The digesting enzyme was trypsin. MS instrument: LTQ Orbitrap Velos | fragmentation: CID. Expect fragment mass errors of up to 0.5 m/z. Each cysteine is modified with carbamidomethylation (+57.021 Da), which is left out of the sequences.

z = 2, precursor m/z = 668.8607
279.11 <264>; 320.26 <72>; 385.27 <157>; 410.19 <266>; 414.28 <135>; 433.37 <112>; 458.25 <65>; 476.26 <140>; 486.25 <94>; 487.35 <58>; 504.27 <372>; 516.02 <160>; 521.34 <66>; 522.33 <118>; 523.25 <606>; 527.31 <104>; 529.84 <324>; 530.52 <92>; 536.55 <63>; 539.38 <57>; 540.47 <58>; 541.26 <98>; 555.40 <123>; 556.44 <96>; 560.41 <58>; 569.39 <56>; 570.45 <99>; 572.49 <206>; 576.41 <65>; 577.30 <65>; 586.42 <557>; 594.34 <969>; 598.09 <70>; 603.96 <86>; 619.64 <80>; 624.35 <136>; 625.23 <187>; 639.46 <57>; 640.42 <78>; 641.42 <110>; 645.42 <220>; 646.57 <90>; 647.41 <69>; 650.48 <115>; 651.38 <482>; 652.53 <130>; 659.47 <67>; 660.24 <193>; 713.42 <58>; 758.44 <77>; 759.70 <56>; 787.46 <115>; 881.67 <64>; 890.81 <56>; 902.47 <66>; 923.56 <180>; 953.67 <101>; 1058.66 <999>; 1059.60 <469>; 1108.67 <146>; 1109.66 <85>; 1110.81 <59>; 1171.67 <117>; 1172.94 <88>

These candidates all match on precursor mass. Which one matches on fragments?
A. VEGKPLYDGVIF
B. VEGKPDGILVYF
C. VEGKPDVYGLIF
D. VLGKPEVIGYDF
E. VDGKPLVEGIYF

VEGKPLYDGVIF, option A. b and y ions matched: 13 for A, 7 for B, 9 for C, 5 for D and 3 for E.

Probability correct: 99%
Ions assigned: 279.11 y2, 414.28 b4, 529.84 b10++, 586.42 b11++, 619.64 y11++, 624.35 b6, 660.24 p-H2O++, 713.42 y6, 787.46 b7, 902.47 b8, 923.56 y8, 1058.66 b10, 1059.60 b10 13C, 1108.67 y10, 1109.66 y10 13C, 1171.67 b11